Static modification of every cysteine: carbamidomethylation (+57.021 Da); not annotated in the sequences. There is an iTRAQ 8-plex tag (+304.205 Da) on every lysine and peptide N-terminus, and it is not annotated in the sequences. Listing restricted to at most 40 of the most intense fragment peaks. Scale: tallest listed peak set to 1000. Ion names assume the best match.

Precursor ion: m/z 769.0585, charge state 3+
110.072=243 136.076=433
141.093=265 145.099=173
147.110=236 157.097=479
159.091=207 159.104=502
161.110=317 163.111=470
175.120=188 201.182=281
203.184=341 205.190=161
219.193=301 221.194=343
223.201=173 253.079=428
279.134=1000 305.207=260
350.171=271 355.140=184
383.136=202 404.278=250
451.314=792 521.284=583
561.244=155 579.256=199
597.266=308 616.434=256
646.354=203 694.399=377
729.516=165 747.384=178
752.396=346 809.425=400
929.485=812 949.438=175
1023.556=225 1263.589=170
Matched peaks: 175.120: y1, 646.354: y6, 929.485: y8, 521.284: b2, 747.384: b4, 949.438: b6, 1263.589: b9, 159.091: imm W
Plausible peptides:
1. TDPESDTVNLPWTLEAGR [strong]
Formula: C93[13C]7H157N26[15N]O35 | Calculated mass: 2304.1541 Da | Bond coverage: 7 of 17 | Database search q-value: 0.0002 | Species: Penaeus vannamei | Observed mass: 2304.154 Da | Stretches of unproven order: T1-D2, P3-E4, S5-D6, T7-N9, P11-W12, T13-G17

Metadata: The biological source of the sample is Penaeus vannamei. Conditions of this sample: material: hepatopancreas; treatment: white spot syndrome virus infection; time: 12 h post infection. enzyme=trypsin. Tandem mass spectra were obtained on Q Exactive HF.